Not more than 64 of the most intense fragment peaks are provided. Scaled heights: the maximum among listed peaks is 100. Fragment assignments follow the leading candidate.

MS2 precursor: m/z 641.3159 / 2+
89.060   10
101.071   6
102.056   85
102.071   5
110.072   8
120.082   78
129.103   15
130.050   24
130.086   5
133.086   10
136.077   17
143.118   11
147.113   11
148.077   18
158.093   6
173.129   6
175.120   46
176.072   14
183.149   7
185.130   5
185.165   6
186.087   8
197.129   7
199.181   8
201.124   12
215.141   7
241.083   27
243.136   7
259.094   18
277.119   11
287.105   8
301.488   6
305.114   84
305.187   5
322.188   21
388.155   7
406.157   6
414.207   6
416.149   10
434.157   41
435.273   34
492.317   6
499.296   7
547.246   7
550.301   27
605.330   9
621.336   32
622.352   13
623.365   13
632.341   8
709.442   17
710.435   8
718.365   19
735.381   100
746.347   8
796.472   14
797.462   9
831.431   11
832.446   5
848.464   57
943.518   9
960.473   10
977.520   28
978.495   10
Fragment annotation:
  175.120 y_1
  322.188 y_2
  435.273 y_3
  550.301 y_4
  621.336 y_5
  735.381 y_6
  848.464 y_7
  977.520 y_8
  176.072 b_1
  305.114 b_2
  434.157 b_3
  547.246 b_4
  158.093 y_1-NH3
  831.431 y_7-NH3
  960.473 y_8-NH3
  287.105 b_2-H2O
  416.149 b_3-H2O
  148.077 a_1
  277.119 a_2
  406.157 a_3
  186.087 NA internal
  215.141 EL-CO internal
  241.083 EE-H2O internal
  243.136 EL internal
  259.094 EE internal
  102.056 immonium E
  120.082 immonium F
Peptide call: [+27.9949]-FEELNADLFR
Chance of being right: 90%
Chemical formula: C58H84N14O19; Theoretical neutral mass: 1280.6037 Da; Error: +10.5 ppm; Share of listed intensity explained: 69%; Bonds covered: 9 of 9; Measured neutral mass: 1280.617 Da

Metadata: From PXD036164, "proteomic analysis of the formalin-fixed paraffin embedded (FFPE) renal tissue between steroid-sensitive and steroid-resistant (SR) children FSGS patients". The sample is from Homo sapiens. Cleaved with trypsin. Instrument: Q Exactive HF, HCD.